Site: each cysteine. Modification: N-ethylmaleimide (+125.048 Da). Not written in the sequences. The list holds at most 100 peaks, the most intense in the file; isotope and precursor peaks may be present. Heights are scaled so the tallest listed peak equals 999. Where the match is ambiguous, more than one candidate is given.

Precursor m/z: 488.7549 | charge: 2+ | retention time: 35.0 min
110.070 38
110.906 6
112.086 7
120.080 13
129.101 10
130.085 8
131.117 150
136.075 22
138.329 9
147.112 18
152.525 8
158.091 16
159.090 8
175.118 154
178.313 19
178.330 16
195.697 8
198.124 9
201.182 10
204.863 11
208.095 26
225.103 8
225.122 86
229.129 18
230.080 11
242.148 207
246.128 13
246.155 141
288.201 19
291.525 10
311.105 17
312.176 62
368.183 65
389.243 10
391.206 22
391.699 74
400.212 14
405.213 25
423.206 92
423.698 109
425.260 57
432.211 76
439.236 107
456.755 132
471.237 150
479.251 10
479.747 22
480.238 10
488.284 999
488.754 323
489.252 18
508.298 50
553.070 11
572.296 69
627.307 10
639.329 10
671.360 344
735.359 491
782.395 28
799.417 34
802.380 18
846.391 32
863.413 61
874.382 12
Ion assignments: y1 +R at 175.12, y2 +H at 312.18, y3 +L at 425.26, y4 +M(ox) at 572.30, y5 +Y at 735.36, y5²⁺ at 368.18, y6 +Q at 863.41, y6²⁺ at 432.21, b2 +LQ at 242.15, b3 +Y at 405.21, b6 +M(ox)LH at 802.38, y1-NH3 at 158.09, y4-CH4SO at 508.30, y5-CH4SO at 671.36, y6-CH4SO at 799.42, y6-NH3 at 846.39, y6-CH4SO²⁺ at 400.21, y6-NH3²⁺ at 423.70, b2-NH3 at 225.12, precursor-CH4SO²⁺ at 456.76, precursor-H2O²⁺ at 479.75, precursor-NH3²⁺ at 480.24, precursor²⁺ at 488.75, internal YM(ox) at 311.11, H immonium at 110.07, R-NH3 immonium at 112.09, Y immonium at 136.08, precursor²⁺ isotope at 489.25
Sequence: LQYM(ox)LHR, high
Modified residues: oxidation on M4
Theoretical neutral mass: 975.4960 Da
Mass error: -0.8 ppm
Explained intensity: 55%
Bonds covered: 6 of 6
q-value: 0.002
Neutral mass: 975.495 Da
Peptide ends: one end was not made by the enzyme
Order taken from the database: none

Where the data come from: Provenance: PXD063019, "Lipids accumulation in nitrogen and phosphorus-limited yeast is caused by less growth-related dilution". Organisms in this study: Yarrowia lipolytica and Rhodotorula toruloides. Cryomilled cells lysed in SDS, reduced, NEM-alkylated, methanol-chloroform precipitated, UPS2 spiked, LysC/trypsin digested, medium-pH reverse-phase fractionated into 24 fractions; label-free DDA on nLC-1200 with Orbitrap Fusion Lumos, 90-min gradient. Sample details: strain: IFO0880; material: cells; method: label-free data-dependent acquisition, Orbitrap Fusion Lumos. The protein sample was treated with trypsin for digestion. Precursor fragmentation: HCD.